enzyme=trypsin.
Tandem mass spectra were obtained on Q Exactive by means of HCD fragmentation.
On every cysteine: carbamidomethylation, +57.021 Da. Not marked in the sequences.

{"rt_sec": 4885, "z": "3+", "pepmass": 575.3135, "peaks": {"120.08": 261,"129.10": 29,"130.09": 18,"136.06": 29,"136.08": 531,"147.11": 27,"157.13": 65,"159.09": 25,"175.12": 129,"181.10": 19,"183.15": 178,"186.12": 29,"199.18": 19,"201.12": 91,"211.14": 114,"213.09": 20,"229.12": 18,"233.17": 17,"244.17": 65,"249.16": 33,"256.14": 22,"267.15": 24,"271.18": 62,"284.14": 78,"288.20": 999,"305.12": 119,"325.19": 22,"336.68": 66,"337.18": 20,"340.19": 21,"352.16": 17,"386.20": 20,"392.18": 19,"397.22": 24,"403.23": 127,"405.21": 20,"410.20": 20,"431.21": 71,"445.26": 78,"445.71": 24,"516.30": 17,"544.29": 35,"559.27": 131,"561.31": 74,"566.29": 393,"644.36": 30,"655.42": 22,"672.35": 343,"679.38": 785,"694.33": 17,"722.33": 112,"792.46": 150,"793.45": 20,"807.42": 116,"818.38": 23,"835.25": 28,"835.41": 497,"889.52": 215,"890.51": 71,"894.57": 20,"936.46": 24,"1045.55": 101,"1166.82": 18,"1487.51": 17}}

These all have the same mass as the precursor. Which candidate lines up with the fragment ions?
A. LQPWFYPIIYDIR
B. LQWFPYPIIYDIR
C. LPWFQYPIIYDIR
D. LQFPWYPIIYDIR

Choice C, LPWFQYPIIYDIR. Matched fragment ions of the b and y series: 12 for A, 12 for B, 15 for C and 12 for D.

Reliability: very high
Labelled peaks: {"120.08": "imm. F", "136.08": "imm. Y", "159.09": "imm. W", "175.12": "y1", "183.15": "a2", "201.12": "internal-DI-CO", "211.14": "b2", "229.12": "internal-DI", "256.14": "internal-PW-CO", "271.18": "y2-NH3", "284.14": "internal-PW", "288.20": "y2", "340.19": "y5++", "386.20": "y3-NH3", "392.18": "internal-IYD", "397.22": "b3", "403.23": "y3", "431.21": "internal-PWF", "445.26": "y7++", "516.30": "a4", "544.29": "b4", "559.27": "internal-PWFQ", "566.29": "y4", "644.36": "a5", "672.35": "b5", "679.38": "y5", "722.33": "internal-PWFQY", "792.46": "y6", "807.42": "a6", "818.38": "b6-NH3", "835.41": "b6", "889.52": "y7", "1045.55": "b8"}